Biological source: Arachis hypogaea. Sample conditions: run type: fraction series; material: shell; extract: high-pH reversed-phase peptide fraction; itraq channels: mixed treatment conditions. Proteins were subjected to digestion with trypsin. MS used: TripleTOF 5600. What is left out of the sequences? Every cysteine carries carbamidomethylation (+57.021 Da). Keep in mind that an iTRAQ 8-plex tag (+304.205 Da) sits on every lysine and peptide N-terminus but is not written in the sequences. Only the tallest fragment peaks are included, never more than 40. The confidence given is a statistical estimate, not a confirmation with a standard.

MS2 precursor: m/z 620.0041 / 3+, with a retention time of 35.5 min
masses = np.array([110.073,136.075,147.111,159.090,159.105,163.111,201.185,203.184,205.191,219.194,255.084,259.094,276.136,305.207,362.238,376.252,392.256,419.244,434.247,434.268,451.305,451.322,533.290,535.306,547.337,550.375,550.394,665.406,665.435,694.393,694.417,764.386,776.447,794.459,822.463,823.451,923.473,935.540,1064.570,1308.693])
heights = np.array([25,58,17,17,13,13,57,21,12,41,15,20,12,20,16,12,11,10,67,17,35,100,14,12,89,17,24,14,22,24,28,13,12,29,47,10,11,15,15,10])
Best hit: ELFQLEEDVK
Match confidence: 99%
Next best: none
Elemental formula: C70[13C]14H136N18[15N]2O26
Theoretical neutral mass: 1857.0345 Da
Precursor error: -23.7 ppm
Share of listed intensity explained: 42%
Cleavages seen: 9 of 9
Source protein: LIMR family protein (Ahy_A02g006738, A0A445EAP2)
Position in protein: 296-305
Organism: Arachis hypogaea
Order not fixed by the main ion series: none
Peak labels:
* 434.247 = b1
* 451.322 = y1
* 547.337 = b2
* 550.394 = y2
* 665.406 = y3
* 694.417 = b3
* 776.447 = y4-H2O
* 794.459 = y4
* 822.463 = b4
* 935.540 = b5